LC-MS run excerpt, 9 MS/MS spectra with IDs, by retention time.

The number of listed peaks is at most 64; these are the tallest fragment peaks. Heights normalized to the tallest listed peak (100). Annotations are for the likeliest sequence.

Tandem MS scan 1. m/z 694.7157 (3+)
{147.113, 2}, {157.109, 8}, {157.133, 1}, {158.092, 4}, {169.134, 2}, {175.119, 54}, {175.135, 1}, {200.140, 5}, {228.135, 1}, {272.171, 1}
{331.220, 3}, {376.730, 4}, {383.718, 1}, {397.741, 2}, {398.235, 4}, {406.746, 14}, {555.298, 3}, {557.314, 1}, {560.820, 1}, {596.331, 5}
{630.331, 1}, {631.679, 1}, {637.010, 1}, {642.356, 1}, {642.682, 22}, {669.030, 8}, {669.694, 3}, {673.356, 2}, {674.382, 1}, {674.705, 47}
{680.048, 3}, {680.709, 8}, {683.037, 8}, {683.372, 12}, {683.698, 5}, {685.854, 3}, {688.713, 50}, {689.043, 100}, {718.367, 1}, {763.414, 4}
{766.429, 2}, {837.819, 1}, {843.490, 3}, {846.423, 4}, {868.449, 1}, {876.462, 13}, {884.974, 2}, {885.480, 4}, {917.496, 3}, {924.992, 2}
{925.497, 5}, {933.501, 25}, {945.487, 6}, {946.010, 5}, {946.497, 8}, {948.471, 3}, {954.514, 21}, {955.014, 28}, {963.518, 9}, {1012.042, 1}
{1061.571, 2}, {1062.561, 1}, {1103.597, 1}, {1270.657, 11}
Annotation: y1-H2O+ = 157.109, y1-NH3+ = 158.092, y1+ = 175.119, int. QV-CO = 200.140, int. QV = 228.135, y2+ = 331.220, y6-H2O++ = 397.741, y6-NH3++ = 398.235, y6++ = 406.746, b6+ = 555.298, y4+ = 557.314, y9-NH3++ = 560.820, y17+++ = 642.682, y11-NH3++ = 674.382, parent-H2O+++ = 688.713, parent-NH3+++ = 689.043, b7+ = 718.367, b14++ = 763.414, b8+ = 846.423, b16++ = 876.462, y15++ = 885.480, a9+ = 917.496, b9+ = 945.487, b17-NH3++ = 946.010, b17++ = 954.514, y17-NH3++ = 955.014, y17++ = 963.518, b12+ = 1270.657
Best match: RVGGANYQVPVEVRPERR (0.99)
Modified residues: none | Mass error: +0.5 ppm | Matched intensity: 68% | Bond coverage: 10 of 17

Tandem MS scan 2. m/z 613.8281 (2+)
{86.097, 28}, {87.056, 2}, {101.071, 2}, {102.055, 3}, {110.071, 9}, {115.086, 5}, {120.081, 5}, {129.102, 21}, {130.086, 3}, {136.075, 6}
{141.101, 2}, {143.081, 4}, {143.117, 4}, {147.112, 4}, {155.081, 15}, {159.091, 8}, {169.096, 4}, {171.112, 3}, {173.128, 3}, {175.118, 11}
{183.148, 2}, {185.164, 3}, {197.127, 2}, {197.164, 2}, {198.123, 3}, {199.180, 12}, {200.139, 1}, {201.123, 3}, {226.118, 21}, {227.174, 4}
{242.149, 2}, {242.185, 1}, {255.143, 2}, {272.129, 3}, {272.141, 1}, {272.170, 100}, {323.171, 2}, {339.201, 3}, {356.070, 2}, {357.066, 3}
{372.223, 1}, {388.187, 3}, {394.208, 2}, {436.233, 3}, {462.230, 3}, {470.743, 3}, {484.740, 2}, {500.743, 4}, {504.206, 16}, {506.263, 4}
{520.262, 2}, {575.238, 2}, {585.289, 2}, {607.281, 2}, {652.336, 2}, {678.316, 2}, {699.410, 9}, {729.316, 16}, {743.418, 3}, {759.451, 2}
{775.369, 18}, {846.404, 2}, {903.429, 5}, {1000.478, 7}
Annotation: imm(L/I) = 86.097, imm(Y) = 136.075, int. AP-CO = 141.101, int. PG = 155.081, int. AP = 169.096, y1+ = 175.118, a2+ = 199.180, int. PGA = 226.118, b2+ = 227.174, y2-NH3+ = 255.143, y2+ = 272.170, int. PGAP = 323.171, int. LPGA = 339.201, y7++ = 388.187, int. PGAPA = 394.208, y10++ = 500.743, int. PAGYD = 504.206, y5+ = 607.281, y6+ = 678.316, y7+ = 775.369, y8+ = 846.404, y9+ = 903.429, y10+ = 1000.478
Best match: LLPGAPAGYDPR (0.99)
Modified residues: none | Mass error: -3.2 ppm | Matched intensity: 63% | Bond coverage: 8 of 11

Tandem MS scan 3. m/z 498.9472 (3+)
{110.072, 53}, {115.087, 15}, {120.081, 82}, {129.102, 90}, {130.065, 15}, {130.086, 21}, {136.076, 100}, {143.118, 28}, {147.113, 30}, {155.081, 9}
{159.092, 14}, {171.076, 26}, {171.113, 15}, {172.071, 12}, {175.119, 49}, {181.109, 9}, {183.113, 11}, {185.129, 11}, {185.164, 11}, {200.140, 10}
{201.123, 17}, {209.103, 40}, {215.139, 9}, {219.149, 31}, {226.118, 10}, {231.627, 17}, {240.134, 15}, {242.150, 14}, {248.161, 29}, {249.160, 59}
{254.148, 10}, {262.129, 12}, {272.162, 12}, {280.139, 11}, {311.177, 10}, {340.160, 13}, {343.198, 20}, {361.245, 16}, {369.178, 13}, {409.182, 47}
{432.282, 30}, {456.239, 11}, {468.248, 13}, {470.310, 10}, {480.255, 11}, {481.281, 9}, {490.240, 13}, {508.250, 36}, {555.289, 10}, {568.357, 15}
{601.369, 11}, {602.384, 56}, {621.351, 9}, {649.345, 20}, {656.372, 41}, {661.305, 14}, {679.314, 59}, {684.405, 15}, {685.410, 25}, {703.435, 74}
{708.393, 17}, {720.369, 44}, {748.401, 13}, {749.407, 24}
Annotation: imm(H) = 110.072, y1-H2O+ = 129.102, y1-NH3+ = 130.086, y1+ = 147.113, a2+ = 181.109, b2+ = 209.103, int. GIA = 242.150, y2+ = 248.161, int. GLT-H2O = 254.148, b3-H2O+ = 262.129, int. GLT = 272.162, b3+ = 280.139, b7++ = 340.160, int. TGIA = 343.198, y3+ = 361.245, b4+ = 409.182, y4+ = 432.282, a5+ = 480.255, b5-H2O+ = 490.240, b5+ = 508.250, y6+ = 602.384, b7-H2O+ = 661.305, b7+ = 679.314, y7+ = 703.435
Best match: HAAEVNGLTGIALTK (0.99)
Modified residues: none | Mass error: -0.3 ppm | Matched intensity: 45% | Bond coverage: 11 of 14

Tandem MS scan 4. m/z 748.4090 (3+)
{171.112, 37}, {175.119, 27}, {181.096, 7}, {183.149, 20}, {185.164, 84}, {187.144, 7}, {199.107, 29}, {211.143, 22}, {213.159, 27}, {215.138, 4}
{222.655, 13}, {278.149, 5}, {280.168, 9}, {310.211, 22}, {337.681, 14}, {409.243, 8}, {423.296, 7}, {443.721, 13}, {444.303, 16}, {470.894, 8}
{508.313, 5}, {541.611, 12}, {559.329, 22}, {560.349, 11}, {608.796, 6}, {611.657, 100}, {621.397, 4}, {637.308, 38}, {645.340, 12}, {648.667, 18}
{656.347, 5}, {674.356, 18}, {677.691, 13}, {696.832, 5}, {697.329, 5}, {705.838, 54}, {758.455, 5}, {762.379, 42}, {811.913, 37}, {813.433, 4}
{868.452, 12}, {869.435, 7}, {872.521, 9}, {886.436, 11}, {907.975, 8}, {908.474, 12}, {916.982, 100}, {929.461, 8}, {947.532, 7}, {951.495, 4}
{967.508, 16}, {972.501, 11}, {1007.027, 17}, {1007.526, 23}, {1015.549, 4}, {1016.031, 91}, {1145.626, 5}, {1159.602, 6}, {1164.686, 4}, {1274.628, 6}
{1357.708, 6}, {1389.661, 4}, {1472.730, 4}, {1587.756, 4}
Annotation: int. PT-CO = 171.112, y1+ = 175.119, int. PT-H2O = 181.096, int. PI-CO = 183.149, a2+ = 185.164, int. PT = 199.107, int. PI = 211.143, b2+ = 213.159, y3++ = 222.655, y4++ = 280.168, b3+ = 310.211, y5++ = 337.681, int. PTPI = 409.243, int. PIVL = 423.296, y7++ = 443.721, y3+ = 444.303, b5+ = 508.313, y4+ = 559.329, y11++ = 608.796, b6+ = 621.397, y12++ = 637.308, y18+++ = 645.340, y5-H2O+ = 656.347, y5+ = 674.356, y19+++ = 677.691, y13-H2O++ = 696.832, y13-NH3++ = 697.329, y13++ = 705.838, y14++ = 762.379, y15++ = 811.913, y16++ = 868.452, y7+ = 886.436, y17-H2O++ = 907.975, y17-NH3++ = 908.474, y17++ = 916.982, y18++ = 967.508, y19-H2O++ = 1007.027, y19-NH3++ = 1007.526, y19++ = 1016.031
Best match: LVPTPIVLHGSSGVPDDDIRR (0.99)
Modified residues: none | Mass error: -0.8 ppm | Matched intensity: 78% | Bond coverage: 14 of 20

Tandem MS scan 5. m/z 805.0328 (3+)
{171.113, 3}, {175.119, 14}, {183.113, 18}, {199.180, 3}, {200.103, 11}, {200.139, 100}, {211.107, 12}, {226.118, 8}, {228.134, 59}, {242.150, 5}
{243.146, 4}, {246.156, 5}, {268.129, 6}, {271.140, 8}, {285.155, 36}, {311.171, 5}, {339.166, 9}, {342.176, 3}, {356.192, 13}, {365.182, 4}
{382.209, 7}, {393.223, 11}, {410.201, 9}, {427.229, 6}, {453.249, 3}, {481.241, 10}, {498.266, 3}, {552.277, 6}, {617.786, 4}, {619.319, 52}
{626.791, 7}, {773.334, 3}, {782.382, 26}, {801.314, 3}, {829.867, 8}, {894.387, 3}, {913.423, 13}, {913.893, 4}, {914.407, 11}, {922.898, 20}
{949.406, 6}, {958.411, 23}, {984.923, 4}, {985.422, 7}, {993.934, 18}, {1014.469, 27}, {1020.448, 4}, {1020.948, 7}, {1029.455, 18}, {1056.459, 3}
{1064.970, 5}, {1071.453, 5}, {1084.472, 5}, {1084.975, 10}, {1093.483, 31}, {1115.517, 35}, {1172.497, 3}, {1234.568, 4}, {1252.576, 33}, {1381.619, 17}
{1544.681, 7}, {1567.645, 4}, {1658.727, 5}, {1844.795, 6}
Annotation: int. LG = 171.113, y1+ = 175.119, int. GAA = 200.103, a2+ = 200.139, b2-NH3+ = 211.107, b2+ = 228.134, int. LGA = 242.150, y2+ = 246.156, b3-NH3+ = 268.129, int. GAAA = 271.140, b3+ = 285.155, b4-NH3+ = 339.166, b4+ = 356.192, y3+ = 393.223, b5-NH3+ = 410.201, b5+ = 427.229, b6-NH3+ = 481.241, b6+ = 498.266, b7-NH3+ = 552.277, y10-H2O++ = 617.786, y5+ = 619.319, y10++ = 626.791, y6+ = 782.382, y13++ = 829.867, y14++ = 894.387, y7+ = 913.423, y15-H2O++ = 913.893, y15++ = 922.898, y16-H2O++ = 949.406, y16++ = 958.411, y17-H2O++ = 984.923, y17-NH3++ = 985.422, y17++ = 993.934, y8+ = 1014.469, y18-H2O++ = 1020.448, y18-NH3++ = 1020.948, y18++ = 1029.455, y19-NH3++ = 1056.459, y19++ = 1064.970, b20++ = 1084.472, y20-NH3++ = 1084.975, y20++ = 1093.483, y9+ = 1115.517, y10-H2O+ = 1234.568, y10+ = 1252.576, y11+ = 1381.619, y12+ = 1544.681, y13+ = 1658.727, y15+ = 1844.795
Best match: NLGAAAAGENYEHTTMYPEFAR (0.99)
Modified residues: none | Mass error: -1.6 ppm | Matched intensity: 90% | Bond coverage: 19 of 21

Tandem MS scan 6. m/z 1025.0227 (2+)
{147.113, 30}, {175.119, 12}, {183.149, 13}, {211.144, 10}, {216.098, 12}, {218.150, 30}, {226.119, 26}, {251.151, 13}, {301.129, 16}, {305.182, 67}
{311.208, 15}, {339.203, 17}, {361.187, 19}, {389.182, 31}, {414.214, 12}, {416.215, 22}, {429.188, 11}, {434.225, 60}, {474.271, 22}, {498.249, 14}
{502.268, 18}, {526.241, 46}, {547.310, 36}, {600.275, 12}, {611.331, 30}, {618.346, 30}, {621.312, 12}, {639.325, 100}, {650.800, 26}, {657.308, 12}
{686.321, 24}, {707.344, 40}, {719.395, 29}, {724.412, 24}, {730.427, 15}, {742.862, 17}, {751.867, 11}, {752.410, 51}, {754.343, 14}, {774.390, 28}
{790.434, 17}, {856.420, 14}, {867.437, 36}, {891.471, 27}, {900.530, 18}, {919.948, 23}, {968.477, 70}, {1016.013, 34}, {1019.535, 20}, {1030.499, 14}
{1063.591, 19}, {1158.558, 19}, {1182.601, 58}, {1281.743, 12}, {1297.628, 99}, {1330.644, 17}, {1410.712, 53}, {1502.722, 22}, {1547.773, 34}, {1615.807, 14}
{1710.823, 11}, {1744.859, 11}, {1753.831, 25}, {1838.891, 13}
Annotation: y1+ = 147.113, a2+ = 183.149, b2+ = 211.144, y2+ = 218.150, int. PGA = 226.119, int. HI = 251.151, int. YH = 301.129, y3+ = 305.182, a4+ = 311.208, b4+ = 339.203, int. PGAY = 389.182, int. YHI = 414.214, y4-H2O+ = 416.215, int. GAYH = 429.188, y4+ = 434.225, a5+ = 474.271, b5+ = 502.268, int. PGAYH = 526.241, y5+ = 547.310, a6+ = 611.331, y6+ = 618.346, b6-H2O+ = 621.312, b6+ = 639.325, b12-NH3++ = 657.308, b13-H2O++ = 707.344, y7+ = 719.395, a7+ = 724.412, b14-H2O++ = 742.862, b14++ = 751.867, b7+ = 752.410, y14++ = 774.390, y8+ = 790.434, b8+ = 867.437, y9+ = 891.471, y17++ = 919.948, y18++ = 968.477, parent-H2O++ = 1016.013, y10+ = 1019.535, b9+ = 1030.499, b10+ = 1158.558, y11+ = 1182.601, y12+ = 1297.628, b12+ = 1330.644, y13+ = 1410.712, b14+ = 1502.722, y14+ = 1547.773, b15+ = 1615.807, y15+ = 1710.823, b16+ = 1744.859, y17+ = 1838.891
Best match: IPGAYHIDYQTATAIESAK (0.99)
Modified residues: none | Mass error: +4.6 ppm | Matched intensity: 86% | Bond coverage: 17 of 18 | Species: Moorella thermoacetica

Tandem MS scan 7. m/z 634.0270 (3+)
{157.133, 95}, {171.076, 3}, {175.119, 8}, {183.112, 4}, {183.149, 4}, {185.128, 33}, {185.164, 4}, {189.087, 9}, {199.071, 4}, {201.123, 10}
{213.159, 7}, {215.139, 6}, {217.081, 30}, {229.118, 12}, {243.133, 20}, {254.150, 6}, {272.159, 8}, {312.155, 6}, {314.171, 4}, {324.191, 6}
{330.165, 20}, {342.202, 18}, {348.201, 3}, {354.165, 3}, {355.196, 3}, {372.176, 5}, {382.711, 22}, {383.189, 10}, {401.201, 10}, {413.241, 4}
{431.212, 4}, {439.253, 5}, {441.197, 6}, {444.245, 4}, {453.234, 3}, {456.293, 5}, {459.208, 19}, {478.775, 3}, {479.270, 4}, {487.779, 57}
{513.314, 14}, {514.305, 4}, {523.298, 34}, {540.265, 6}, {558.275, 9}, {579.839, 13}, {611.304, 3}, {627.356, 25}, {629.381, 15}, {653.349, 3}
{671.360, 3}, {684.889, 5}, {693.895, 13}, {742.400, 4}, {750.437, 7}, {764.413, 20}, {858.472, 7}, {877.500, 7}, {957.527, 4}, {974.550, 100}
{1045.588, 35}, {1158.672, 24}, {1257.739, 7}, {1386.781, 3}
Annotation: a2+ = 157.133, y1+ = 175.119, int. IS-H2O = 183.112, b2+ = 185.128, int. VL-CO = 185.164, int. SE-CO = 189.087, int. SE-H2O = 199.071, int. IS = 201.123, int. VL = 213.159, int. EL-CO = 215.139, int. SE = 217.081, int. EV = 229.118, int. EL = 243.133, b3-H2O+ = 254.150, b3+ = 272.159, int. ISE-H2O = 312.155, int. LEV-H2O = 324.191, int. ISE = 330.165, int. LEV = 342.202, int. PLH = 348.201, int. ELE-H2O = 354.165, int. ELE = 372.176, y7++ = 382.711, b4-H2O+ = 383.189, b4+ = 401.201, int. EVLA = 413.241, y8++ = 439.253, y4+ = 456.293, int. SELE = 459.208, y9-NH3++ = 479.270, y9++ = 487.779, y5+ = 513.314, y10++ = 523.298, y11++ = 579.839, y6+ = 627.356, y13-H2O++ = 684.889, y13++ = 693.895, b7+ = 742.400, y14++ = 750.437, y7+ = 764.413, y16++ = 858.472, y8+ = 877.500, y9-NH3+ = 957.527, y9+ = 974.550, y10+ = 1045.588, y11+ = 1158.672, y12+ = 1257.739, y13+ = 1386.781
Best match: AISELEVLAPLHNGPALR (0.99)
Modified residues: none | Mass error: +0.7 ppm | Matched intensity: 91% | Bond coverage: 14 of 17 | Species: Moorella thermoacetica

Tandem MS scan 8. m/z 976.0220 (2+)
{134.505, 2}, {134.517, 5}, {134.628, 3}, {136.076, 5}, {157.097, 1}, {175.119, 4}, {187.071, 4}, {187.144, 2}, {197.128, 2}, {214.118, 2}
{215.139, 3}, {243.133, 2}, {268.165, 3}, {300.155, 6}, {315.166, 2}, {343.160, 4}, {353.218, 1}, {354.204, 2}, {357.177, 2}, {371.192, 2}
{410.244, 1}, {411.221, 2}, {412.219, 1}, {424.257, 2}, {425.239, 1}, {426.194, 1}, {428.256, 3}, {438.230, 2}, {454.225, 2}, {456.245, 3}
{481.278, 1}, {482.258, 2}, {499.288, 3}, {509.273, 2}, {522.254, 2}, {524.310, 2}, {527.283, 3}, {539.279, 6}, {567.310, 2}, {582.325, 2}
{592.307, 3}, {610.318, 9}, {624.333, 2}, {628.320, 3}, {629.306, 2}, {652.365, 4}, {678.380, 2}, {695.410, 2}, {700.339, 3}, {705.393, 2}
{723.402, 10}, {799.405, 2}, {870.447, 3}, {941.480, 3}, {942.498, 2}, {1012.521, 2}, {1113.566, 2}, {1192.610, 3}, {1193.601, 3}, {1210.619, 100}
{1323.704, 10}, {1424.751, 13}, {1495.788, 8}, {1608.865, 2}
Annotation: imm(Y) = 136.076, b2+ = 157.097, y1+ = 175.119, int. GE = 187.071, int. TI-CO = 187.144, int. TI-H2O = 197.128, b3+ = 214.118, int. TI = 215.139, int. EL = 243.133, int. GEL = 300.155, a4+ = 315.166, b4+ = 343.160, int. GELA = 371.192, int. PTAAA = 412.219, b5-H2O+ = 438.230, b5+ = 456.245, a6+ = 499.288, b6-H2O+ = 509.273, b6+ = 527.283, b7-H2O+ = 610.318, y5+ = 629.306, y6+ = 700.339, b8-H2O+ = 723.402, y7+ = 799.405, y8+ = 870.447, y9+ = 941.480, y10+ = 1012.521, y11+ = 1113.566, y12-H2O+ = 1192.610, y12-NH3+ = 1193.601, y12+ = 1210.619, y13+ = 1323.704, y14+ = 1424.751, y15+ = 1495.788, y16+ = 1608.865
Best match: GVGELATIPTAAAVAGAYYR (0.99)
Modified residues: none | Mass error: +4.3 ppm | Matched intensity: 78% | Bond coverage: 15 of 19

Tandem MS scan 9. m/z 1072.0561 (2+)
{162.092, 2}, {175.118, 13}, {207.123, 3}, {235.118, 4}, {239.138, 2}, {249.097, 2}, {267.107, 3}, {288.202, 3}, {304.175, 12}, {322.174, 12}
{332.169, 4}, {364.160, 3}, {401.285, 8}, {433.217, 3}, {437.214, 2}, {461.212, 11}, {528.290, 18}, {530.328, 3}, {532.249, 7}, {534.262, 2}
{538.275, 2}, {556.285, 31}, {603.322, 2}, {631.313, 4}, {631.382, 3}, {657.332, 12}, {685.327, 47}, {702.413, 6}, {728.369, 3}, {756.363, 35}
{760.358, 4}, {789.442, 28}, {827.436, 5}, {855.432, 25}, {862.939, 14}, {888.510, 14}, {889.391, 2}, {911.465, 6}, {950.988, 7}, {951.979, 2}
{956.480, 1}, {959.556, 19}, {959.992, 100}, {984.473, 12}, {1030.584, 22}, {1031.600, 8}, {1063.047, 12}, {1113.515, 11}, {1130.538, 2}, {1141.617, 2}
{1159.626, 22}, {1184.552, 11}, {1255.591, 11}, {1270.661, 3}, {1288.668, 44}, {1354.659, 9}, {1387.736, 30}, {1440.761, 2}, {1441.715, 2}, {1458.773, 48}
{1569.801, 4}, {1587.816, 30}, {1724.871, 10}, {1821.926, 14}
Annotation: y1+ = 175.118, int. PH-CO = 207.123, int. PH = 235.118, int. HE-H2O = 249.097, int. HE = 267.107, y2+ = 288.202, b3+ = 322.174, int. PPH = 332.169, int. PHE = 364.160, y3+ = 401.285, int. HEAV = 437.214, int. PPHE = 461.212, a5+ = 528.290, y4+ = 530.328, int. PPHEA = 532.249, int. PHEAV = 534.262, b5-H2O+ = 538.275, b5+ = 556.285, int. PPHEAV = 631.313, a6+ = 657.332, b6+ = 685.327, y6+ = 702.413, a7+ = 728.369, b7+ = 756.363, y7+ = 789.442, a8+ = 827.436, b8+ = 855.432, y16++ = 862.939, y8+ = 888.510, y17++ = 911.465, y18-H2O++ = 950.988, a9+ = 956.480, y9+ = 959.556, y18++ = 959.992, b9+ = 984.473, y10+ = 1030.584, parent-H2O++ = 1063.047, b10+ = 1113.515, y11-H2O+ = 1141.617, y11+ = 1159.626, b11+ = 1184.552, b12+ = 1255.591, y12-H2O+ = 1270.661, y12+ = 1288.668, b13+ = 1354.659, y13+ = 1387.736, y14-H2O+ = 1440.761, y14+ = 1458.773, y15-H2O+ = 1569.801, y15+ = 1587.816, y16+ = 1724.871, y17+ = 1821.926
Best match: [-17.0265]-QLPPHEAVEEAAVSATELLR (0.99)
Modified residues: cyclisation to pyroglutamate on the N-terminus | Mass error: +0.9 ppm | Matched intensity: 94% | Bond coverage: 17 of 19

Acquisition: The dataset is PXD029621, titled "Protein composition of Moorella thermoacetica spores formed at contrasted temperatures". The biological material was derived from Moorella thermoacetica ATCC 39073. Spores lysed by bead beating, proteins given a short SDS-PAGE migration and in-gel trypsin digestion; nanoLC C18 75-min gradient on a Q Exactive Plus, data-dependent HCD, label-free spectral counting. The sample: strain: ATCC 39073; material: spores; treatment: sporulation at 55 °C; medium: meat liver agar; extract: total spore protein extract. Enzyme used for proteolysis: trypsin. Mass spectrometer: Exactive Plus. Fragmentation method: HCD.